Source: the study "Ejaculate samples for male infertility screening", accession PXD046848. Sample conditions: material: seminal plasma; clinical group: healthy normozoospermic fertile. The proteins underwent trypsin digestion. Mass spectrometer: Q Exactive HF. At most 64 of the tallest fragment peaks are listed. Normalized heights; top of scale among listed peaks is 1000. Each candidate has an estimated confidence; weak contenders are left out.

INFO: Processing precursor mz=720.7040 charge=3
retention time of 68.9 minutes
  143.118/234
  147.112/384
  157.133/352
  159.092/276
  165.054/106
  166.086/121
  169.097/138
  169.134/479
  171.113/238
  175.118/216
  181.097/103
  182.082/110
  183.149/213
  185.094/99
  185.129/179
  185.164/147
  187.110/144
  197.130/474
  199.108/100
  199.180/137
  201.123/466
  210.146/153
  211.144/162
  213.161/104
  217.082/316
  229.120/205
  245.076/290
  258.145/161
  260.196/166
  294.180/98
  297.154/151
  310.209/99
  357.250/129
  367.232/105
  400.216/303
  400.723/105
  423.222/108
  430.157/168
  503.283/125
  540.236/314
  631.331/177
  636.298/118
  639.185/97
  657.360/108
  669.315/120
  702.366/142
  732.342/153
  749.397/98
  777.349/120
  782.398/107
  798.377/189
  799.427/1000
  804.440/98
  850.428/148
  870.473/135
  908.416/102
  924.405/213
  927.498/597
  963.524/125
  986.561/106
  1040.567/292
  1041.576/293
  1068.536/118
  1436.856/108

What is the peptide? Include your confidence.
1. DEQGFSLFPVIGAPAQNEIK | 99%

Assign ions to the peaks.
147.112 (y1), 217.082 (a2), 245.076 (b2), 260.196 (y2), 297.154 (int. PAQ), 310.209 (int. PVI), 367.232 (int. PVIG), 400.216 (y7(2+)), 430.157 (b4), 503.283 (y4), 540.236 (int. PAQNE), 631.331 (y5), 702.366 (y6), 777.349 (b7), 782.398 (y7-NH3), 799.427 (y7), 870.473 (y8), 924.405 (b8), 927.498 (y9), 1040.567 (y10), 1041.576 (y10 M+1)